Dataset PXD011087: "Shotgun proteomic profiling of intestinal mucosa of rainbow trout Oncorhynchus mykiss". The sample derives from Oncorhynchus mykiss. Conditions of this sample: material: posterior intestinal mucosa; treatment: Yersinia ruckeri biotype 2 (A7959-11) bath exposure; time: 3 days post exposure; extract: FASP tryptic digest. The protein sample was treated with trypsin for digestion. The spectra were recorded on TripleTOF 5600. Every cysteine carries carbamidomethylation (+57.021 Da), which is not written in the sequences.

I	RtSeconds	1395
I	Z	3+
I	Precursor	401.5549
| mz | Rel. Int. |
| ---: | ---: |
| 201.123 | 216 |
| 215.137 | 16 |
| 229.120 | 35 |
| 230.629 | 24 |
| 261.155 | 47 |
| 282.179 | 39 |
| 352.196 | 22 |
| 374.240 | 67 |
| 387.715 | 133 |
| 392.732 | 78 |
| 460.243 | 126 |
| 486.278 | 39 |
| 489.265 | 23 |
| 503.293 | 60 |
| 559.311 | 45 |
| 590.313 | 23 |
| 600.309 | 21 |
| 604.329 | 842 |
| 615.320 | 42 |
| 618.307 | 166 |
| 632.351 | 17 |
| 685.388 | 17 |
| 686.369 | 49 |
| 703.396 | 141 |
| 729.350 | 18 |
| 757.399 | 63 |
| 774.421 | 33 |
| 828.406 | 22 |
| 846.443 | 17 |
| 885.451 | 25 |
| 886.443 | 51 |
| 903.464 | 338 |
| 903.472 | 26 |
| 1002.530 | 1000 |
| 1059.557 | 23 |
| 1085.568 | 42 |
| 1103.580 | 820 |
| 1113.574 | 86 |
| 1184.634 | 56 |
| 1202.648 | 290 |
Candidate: VTVEAAEATRR
Confidence: confident
Runners-up: none
Formula: C49H87N17O18
Precursor mass error: +1.1 ppm
Explained intensity: 62%
Backbone bonds with an ion: 6 of 10
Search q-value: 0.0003
Assigned peaks: {"b2": 201.123, "internal VE": 229.120, "b3-H2O": 282.179, "y6^2": 352.196, "y7^2": 387.715, "y4-NH3": 486.278, "y5-NH3": 615.320, "y5": 632.351, "y7-NH3": 757.399, "y7": 774.421, "y8-H2O": 885.451, "y8-NH3": 886.443, "y8": 903.464, "y9": 1002.530, "y10-H2O": 1085.568, "y10": 1103.580, "parent": 1202.648}